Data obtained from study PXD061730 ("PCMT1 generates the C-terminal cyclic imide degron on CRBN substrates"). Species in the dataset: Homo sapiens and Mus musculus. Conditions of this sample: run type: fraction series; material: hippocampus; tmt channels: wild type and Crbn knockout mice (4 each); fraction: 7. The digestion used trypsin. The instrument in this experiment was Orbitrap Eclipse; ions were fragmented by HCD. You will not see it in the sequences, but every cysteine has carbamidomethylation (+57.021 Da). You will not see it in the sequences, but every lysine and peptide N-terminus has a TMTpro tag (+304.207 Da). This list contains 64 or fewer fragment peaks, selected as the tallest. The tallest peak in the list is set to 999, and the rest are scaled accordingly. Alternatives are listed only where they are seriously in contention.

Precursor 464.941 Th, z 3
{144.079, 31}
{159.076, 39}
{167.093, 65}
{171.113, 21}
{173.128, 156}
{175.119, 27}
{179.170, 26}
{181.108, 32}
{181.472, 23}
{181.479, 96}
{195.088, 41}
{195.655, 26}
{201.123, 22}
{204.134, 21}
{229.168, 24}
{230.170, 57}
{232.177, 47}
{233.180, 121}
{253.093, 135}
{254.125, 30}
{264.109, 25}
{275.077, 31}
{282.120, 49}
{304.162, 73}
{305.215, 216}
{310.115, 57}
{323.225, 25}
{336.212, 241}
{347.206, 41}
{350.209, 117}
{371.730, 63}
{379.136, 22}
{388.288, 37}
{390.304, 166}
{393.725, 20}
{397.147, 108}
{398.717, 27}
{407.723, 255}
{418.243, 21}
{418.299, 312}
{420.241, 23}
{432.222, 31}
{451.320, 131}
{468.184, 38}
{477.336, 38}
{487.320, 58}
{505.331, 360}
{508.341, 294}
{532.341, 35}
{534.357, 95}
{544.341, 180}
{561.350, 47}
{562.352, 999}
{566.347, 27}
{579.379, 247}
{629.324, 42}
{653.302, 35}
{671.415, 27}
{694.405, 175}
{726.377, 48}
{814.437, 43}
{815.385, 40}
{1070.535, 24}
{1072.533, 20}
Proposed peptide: ISGHDAGK - almost certain
Modifications: only the fixed ones | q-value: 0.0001 | Protein match: Ribosomal protein S6 kinase alpha-5 (Rps6ka5, Q8C050) | Residues whose order the peaks leave open: none
Assignments: 167.093: internal-GH-CO | 195.088: internal-GH | 253.093: internal-HD | 264.109: internal-SGH-H2O | 282.120: internal-SGH | 305.215: intact tag | 310.115: internal-GHD | 350.209: b4^2 | 390.304: a1 | 397.147: internal-SGHD | 398.717: b5-H2O^2 | 407.723: b5^2 | 418.299: b1 | 451.320: y1 | 477.336: a2 | 487.320: b2-H2O | 505.331: b2 | 508.341: y2 | 534.357: a3 | 544.341: b3-H2O | 562.352: b3 | 579.379: y3 | 694.405: y4 | 814.437: b5